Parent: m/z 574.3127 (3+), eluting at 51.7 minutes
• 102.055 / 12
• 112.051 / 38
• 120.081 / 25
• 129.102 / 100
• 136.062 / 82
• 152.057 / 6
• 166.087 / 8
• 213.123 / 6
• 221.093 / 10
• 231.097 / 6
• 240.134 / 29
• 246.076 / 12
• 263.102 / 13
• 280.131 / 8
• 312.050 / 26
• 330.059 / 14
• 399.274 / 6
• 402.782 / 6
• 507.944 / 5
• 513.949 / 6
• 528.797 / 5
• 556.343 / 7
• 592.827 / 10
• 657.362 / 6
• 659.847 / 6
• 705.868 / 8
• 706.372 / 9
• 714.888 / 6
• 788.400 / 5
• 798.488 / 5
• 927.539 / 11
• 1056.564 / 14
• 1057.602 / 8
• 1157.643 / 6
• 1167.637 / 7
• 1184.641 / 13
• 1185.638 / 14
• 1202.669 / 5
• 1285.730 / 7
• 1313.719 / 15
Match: KEKARVITEEEKNF
Assignment confidence: 0.90
Calculated monoisotopic mass: 1719.9155 Da | Precursor error: +0.4 ppm | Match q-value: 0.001 | From protein: Large ribosomal subunit protein eL13 (RPL13, P26373) | Location: 163-176 | Protein's organism: Homo sapiens
Explained peaks:
mz,ion
102.06,imm. E
120.08,imm. F
166.09,y(1)
240.13,b(2)-H2O
263.10,y(2)-NH3
280.13,y(2)
592.83,b(10)^2
657.36,b(11)^2
659.85,y(11)-NH3^2
788.40,y(13)-NH3^2
1167.64,b(10)-NH3
1184.64,b(10)
1185.64,b(10)+i
1313.72,b(11)

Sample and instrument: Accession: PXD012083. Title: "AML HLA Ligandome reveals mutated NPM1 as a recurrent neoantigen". Species: Homo sapiens. Sample conditions: material: peripheral blood mononuclear cells; clinical group: acute myeloid leukemia; extract: HLA-bound peptides (immunoprecipitation). The peptides under study were measured in the absence of a protease digestion step. Fragmentation mode: HCD.